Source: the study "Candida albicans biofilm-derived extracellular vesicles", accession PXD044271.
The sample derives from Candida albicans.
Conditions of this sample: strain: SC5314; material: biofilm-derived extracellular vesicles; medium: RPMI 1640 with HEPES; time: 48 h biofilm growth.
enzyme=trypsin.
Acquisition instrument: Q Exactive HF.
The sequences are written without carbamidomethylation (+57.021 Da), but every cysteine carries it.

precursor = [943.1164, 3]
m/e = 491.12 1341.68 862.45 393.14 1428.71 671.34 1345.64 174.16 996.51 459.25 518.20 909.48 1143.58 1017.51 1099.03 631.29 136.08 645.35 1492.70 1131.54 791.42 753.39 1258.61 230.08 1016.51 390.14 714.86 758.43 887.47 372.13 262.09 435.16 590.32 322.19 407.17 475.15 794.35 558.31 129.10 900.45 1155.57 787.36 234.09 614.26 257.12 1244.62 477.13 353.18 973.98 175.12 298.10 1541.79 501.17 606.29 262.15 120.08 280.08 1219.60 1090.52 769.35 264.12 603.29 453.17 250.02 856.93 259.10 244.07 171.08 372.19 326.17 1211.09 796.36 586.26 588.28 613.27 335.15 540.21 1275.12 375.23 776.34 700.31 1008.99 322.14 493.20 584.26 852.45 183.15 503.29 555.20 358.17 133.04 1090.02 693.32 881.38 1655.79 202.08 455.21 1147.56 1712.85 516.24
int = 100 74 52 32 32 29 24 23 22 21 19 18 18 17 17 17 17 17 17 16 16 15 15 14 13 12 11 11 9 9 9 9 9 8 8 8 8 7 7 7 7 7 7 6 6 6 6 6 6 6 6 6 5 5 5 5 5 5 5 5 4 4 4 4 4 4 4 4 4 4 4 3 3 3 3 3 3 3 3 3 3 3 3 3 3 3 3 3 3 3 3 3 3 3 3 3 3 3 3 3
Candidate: CTQQLYSFSGNLSPLDEELSVHFR - firm
Molecular formula: C124H187N33O41S
Mass error: -0.3 ppm
Explained intensity: 50%
Backbone bonds with an ion: 21 of 23
Protein: glucan endo-1,3-beta-D-glucosidase (FOB64_000607, A0A8H6F743)
Interpreted peaks:
120.08,Imm-F
133.04,a1
136.08,Imm-Y
175.12,y1
234.09,a2
244.07,b2-H2O
257.12,internal QQ
259.10,internal SGN
262.09,b2
322.14,internal SFS
322.19,y2
326.17,internal PLD
358.17,internal TQQ
372.13,b3-H2O
372.19,internal SGNL
390.14,b3
455.21,internal PLDE
459.25,y3
501.17,b4-NH3
518.20,b4
558.31,y4
584.26,internal PLDEE
603.29,a5
613.27,b5-H2O
614.26,b5-NH3
631.29,b5
645.35,y5
671.34,y11²⁺
714.86,y12²⁺
758.43,y6
776.34,b6-H2O
794.35,b6
856.93,y15²⁺
881.38,b7
887.47,y7
900.45,y16²⁺
973.98,y17²⁺
1008.99,y18-NH3²⁺
1016.51,y8
1017.51,y18²⁺
1090.02,y19-H2O²⁺
1090.52,y19-NH3²⁺
1099.03,y19²⁺
1131.54,y9
1155.57,y20²⁺
1211.09,y21-NH3²⁺
1219.60,y21²⁺
1244.62,y10
1275.12,y22-NH3²⁺
1341.68,y11
1428.71,y12
1541.79,y13
1712.85,y15